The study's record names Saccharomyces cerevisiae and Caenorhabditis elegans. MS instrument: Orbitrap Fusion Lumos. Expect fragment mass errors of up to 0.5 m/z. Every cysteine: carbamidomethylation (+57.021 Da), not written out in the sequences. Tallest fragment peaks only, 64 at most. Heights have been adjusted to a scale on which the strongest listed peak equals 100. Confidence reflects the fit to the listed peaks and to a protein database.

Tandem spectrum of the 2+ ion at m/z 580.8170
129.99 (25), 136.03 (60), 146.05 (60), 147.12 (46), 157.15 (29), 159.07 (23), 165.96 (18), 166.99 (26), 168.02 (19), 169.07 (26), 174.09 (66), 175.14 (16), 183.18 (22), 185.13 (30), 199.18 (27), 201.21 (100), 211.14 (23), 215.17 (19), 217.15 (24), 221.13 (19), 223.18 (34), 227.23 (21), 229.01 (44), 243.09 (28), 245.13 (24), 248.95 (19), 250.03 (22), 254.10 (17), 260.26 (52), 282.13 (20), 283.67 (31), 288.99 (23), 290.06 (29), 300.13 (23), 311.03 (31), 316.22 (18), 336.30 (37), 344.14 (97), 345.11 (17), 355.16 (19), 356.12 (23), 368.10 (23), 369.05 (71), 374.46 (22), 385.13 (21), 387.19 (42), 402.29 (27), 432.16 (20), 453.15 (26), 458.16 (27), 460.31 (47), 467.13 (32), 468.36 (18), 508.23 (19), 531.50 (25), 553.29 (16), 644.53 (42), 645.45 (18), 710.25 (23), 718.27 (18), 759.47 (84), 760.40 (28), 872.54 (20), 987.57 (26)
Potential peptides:
1. (+42.01)-MDLDLASILK	0.99
Formula: C51H89N11O17S; Calculated mass: 1159.6159 Da; Share of listed intensity explained: 26%
Fragment ions:
* 146.05 = a1
* 174.09 = b1
* 260.26 = y2
* 288.99 = b2
* 402.29 = b3
* 460.31 = y4
* 531.50 = y5
* 644.53 = y6
* 645.45 = y6 iso1
* 759.47 = y7
* 760.40 = y7 iso1
* 872.54 = y8
* 987.57 = y9